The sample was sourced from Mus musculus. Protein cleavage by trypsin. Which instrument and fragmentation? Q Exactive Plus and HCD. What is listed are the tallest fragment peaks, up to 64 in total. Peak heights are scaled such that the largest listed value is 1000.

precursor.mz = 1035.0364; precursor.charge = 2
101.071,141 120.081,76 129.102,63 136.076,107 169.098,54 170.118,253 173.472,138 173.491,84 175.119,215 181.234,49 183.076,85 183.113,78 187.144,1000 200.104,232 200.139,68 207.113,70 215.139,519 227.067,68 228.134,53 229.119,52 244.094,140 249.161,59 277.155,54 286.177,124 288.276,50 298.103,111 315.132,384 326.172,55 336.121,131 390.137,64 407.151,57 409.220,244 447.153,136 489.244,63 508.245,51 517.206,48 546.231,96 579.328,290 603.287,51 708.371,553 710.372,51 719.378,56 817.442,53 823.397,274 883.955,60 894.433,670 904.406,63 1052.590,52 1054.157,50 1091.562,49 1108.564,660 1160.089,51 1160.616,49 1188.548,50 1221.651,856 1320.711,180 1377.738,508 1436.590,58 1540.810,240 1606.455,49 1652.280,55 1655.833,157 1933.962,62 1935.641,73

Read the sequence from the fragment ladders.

For the precursor at m/z 1035.0364 in charge state 2+, the neutral mass is 2068.058 Da.

y-ion ladder, read starting at the C-terminus, from H2O plus a proton (19.018):
y1 175.119: +156.101 = R
y3 409.220: +234.101 = maybe A + Y, or F + S, or H + P; order not shown
y5 579.328: +170.108 = maybe A + V, or G + L/I; order not shown
y6 708.371: +129.043 = E
y7 823.397: +115.026 = D
y8 894.433: +71.036 = A
y? 1108.564: +214.131 = maybe L/I + T; order not shown
y? 1221.651: +113.087 = L/I
y? 1320.711: +99.060 = V
y? 1377.738: +57.027 = G
y? 1540.810: +163.072 = Y
y? 1655.833: +115.023 = D
What remains between the final y ion and the whole peptide (MH+)? 413.23 = residues not identified by this step

Reading the b ions from the N-terminus, with a proton (1.007) as the start:
b2 215.139: +214.132 = maybe L/I + T; order not shown
b3 286.177: +71.038 = A

b 286.177 plus y 1655.833 differs from the neutral mass plus two protons by 128.06 = Q

Result: (214.132 Da)AQDYGVL(214.131 Da)ADE(170.108 Da)(234.101 Da)R, incomplete where a mass is shown. Each L may be isoleucine.

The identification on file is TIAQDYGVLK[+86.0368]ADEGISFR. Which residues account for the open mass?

214.132: TI, 214.132 by calculation
214.131: K[+86.0368], 214.132 by calculation
170.108: GI, 170.106 by calculation
234.101: SF, 234.100 by calculation
The peptide's calculated mass is 2068.048 Da.

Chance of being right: 0.90
Ions assigned: {"a2": 187.144, "y10": 1221.651, "y8": 894.433, "y9": 1108.564, "y6": 708.371, "b2": 215.139, "y12": 1377.738, "internal-AQD": 315.132, "y5": 579.328, "y7": 823.397, "y3": 409.220, "y13": 1540.810, "internal-AQ": 200.104, "y1": 175.119, "y11": 1320.711, "y14": 1655.833, "immonium Q": 101.071, "internal-QD": 244.094, "internal-DYG": 336.121, "b3": 286.177, "immonium Y": 136.076, "immonium F": 120.081}